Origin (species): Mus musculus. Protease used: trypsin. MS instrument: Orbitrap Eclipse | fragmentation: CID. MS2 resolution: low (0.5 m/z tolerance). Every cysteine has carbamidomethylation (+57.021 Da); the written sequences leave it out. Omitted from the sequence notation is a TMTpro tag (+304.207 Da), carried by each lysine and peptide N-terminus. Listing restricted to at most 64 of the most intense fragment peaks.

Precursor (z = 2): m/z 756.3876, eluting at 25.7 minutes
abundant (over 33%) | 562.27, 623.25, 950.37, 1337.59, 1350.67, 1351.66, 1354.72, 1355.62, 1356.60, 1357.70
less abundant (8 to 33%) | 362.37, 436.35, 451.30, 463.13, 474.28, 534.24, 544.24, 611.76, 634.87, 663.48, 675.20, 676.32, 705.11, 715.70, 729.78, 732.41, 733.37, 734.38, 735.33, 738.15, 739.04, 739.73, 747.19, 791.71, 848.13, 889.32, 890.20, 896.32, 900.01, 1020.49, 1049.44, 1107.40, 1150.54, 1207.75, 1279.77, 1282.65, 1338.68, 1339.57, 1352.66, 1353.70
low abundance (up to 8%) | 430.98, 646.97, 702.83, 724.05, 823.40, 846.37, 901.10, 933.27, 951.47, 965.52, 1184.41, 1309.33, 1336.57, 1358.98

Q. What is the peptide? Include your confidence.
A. GTVPTEMSTER - secure, 99%

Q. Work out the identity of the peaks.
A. 950.37 [y_8], 562.27 [b_3], 1337.59 [b_10], 623.25 [y_5], 889.32 [b_6], 747.19 [precursor-H2O++], 1049.44 [y_9], 463.13 [b_2], 1150.54 [y_10], 1020.49 [b_7], 544.24 [b_3-H2O], 534.24 [a_3], 1107.40 [b_8], 1338.68 [b_10 isotope], 474.28 [y_4-H2O], 890.20 [b_6 isotope], 732.41 [a_5], 951.47 [y_8 isotope], 933.27 [y_8-NH3]

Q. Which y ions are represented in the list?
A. y5, y8, y9 and y10.

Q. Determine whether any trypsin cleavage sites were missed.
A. The peptide contains none.

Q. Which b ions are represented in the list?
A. b2, b3, b6, b7, b8 and b10.

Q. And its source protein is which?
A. Apolipoprotein B-100 (Apob, E9Q414), residues 197 to 207.